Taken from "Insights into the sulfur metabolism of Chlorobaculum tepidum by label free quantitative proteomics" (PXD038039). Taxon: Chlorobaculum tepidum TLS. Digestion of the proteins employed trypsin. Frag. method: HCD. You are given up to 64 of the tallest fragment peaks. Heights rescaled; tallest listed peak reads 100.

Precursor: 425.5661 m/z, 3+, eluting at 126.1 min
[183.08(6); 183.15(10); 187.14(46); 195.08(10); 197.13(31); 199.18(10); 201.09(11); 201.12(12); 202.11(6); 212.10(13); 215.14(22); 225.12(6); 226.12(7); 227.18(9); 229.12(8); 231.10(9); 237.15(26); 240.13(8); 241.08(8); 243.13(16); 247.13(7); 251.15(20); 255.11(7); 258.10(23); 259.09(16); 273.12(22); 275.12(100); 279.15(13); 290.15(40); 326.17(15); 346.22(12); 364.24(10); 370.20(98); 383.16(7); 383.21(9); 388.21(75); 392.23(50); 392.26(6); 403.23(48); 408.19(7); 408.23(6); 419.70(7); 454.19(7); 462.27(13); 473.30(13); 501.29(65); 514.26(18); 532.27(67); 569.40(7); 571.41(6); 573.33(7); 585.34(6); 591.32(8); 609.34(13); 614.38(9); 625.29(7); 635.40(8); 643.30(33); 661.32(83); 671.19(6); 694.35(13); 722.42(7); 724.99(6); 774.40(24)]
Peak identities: {"290.15": "y2 +DR", "403.23": "y3 +I", "532.27": "y4 +E", "661.32": "y5 +E", "774.40": "y6 +L", "275.12": "b2 +HH", "388.21": "b3 +L", "501.29": "b4 +L", "251.15": "b4 2+", "614.38": "b5 +L", "273.12": "y2-NH3", "514.26": "y4-H2O", "643.30": "y5-H2O", "370.20": "b3-H2O", "247.13": "a2", "473.30": "a4", "199.18": "LL-CO internal", "201.12": "ID-CO internal", "215.14": "LE-CO internal", "225.12": "LE-H2O internal", "227.18": "LL internal", "229.12": "ID internal", "231.10": "EE-CO internal", "241.08": "EE-H2O internal", "243.13": "LE internal", "259.09": "EE internal", "364.24": "HLL internal"}
Peptide matches:
  HHLLLEEIDR (99%)
PTMs: none
Explained intensity: 65%
Organism: Chlorobaculum tepidum
Neutral mass: 1273.676 Da